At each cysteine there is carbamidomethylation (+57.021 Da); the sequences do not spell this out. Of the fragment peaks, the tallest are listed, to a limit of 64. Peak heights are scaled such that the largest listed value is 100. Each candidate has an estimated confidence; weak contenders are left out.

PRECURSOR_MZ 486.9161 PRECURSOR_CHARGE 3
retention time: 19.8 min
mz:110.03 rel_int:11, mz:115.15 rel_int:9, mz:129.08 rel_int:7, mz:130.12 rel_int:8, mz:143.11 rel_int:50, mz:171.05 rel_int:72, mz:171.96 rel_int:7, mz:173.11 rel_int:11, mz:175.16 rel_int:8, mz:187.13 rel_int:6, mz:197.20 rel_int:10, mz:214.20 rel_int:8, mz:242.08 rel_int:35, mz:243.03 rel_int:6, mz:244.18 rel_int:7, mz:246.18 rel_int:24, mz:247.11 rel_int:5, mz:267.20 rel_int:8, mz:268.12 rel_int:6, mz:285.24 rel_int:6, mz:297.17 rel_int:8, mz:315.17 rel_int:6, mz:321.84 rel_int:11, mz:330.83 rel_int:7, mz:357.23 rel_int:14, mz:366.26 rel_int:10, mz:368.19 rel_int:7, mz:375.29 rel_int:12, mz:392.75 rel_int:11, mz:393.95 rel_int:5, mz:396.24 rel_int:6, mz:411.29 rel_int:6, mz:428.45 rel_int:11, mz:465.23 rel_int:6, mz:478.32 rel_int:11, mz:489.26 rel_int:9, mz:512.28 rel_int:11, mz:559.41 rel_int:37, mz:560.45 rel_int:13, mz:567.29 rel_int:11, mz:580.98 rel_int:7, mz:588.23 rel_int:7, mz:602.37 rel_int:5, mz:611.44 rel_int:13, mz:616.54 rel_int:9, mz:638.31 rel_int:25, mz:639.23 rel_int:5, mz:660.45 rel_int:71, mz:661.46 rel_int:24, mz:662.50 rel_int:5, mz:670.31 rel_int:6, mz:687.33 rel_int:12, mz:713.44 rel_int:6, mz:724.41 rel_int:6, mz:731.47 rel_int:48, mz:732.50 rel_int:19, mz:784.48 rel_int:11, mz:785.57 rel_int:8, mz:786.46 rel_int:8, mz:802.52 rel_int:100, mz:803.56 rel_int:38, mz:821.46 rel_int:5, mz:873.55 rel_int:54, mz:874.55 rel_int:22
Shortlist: {"DGDHAAAPLVHEVK": 0.99}
Modified residues: none | Chemical formula: C63H99N19O21 | Monoisotopic mass: 1457.7263 Da | Precursor mass error: +0.1 ppm | Intensity explained: 18% | Cleavages seen: 8 of 13 | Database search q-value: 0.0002 | Protein's organism: Toxoplasma gondii | Order not fixed by the main ion series: D1-G2, D3-A6, V13-K14
Fragment assignments: 110.03 imm H, 129.08 y1-H2O, 130.12 y1-NH3, 173.11 b2, 246.18 y2, 357.23 y3-H2O, 368.19 b8 2+, 375.29 y3, 411.29 y7 2+, 478.32 b5-H2O, 512.28 y4, 567.29 b6, 611.44 y5, 638.31 b7, 639.23 b7 iso1, 724.41 y6, 821.46 y7

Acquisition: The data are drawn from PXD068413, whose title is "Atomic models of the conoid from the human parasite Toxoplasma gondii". The sample comes from Toxoplasma gondii. Peptides were produced with trypsin as the protease. Source instrument: Orbitrap Eclipse. Fragment tolerance: 0.5 m/z.